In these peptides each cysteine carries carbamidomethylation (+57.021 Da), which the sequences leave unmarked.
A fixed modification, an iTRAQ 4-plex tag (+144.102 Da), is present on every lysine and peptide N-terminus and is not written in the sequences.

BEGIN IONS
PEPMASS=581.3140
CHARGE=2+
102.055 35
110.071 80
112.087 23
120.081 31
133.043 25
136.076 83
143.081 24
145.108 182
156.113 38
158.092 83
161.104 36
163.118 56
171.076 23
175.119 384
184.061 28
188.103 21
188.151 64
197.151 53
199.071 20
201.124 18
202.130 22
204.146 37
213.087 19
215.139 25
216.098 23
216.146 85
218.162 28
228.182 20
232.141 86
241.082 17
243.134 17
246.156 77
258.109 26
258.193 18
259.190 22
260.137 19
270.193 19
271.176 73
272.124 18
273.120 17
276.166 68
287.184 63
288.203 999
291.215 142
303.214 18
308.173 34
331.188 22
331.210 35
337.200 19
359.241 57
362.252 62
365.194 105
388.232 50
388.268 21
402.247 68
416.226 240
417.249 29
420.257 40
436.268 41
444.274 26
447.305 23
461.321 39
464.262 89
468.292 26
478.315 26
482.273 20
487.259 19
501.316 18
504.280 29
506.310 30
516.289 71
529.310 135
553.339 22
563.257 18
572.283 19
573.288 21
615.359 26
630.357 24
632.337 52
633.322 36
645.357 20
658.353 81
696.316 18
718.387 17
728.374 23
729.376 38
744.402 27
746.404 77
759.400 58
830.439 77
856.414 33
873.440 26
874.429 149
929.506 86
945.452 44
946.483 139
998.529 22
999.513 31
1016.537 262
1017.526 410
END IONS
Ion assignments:
y1	175.119
y2	288.203
y4	504.280
y5	633.322
y6	746.404
y8	946.483
b1	216.146
b2	287.184
b3	416.226
b4	529.310
b5	658.353
b6	759.400
b7	874.429
y1-NH3	158.092
y2-H2O	270.193
y2-NH3	271.176
y6-NH3	729.376
y6-NH3^2	365.194
b7-H2O	856.414
a1	188.151
a2	259.190
a3	388.232
a4	501.316
a5	630.357
EL-CO internal	215.139
EL internal	243.134
immonium E	102.055
immonium R-NH3	112.087
whole tag	145.108
Best hit: AAELETDIR, 0.99
Mods: only the fixed ones | Molecular formula: C46[13C]3H84N13[15N]O18 | Explained intensity: 51% | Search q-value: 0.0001 | Observed mass: 1160.613 Da

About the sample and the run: Sample source (organism): Mus musculus. Sample details: material: sperm; itraq mix: Cmtm4 knockout and wild type. Peptides were produced with trypsin as the protease. Spectra were acquired on Q Exactive.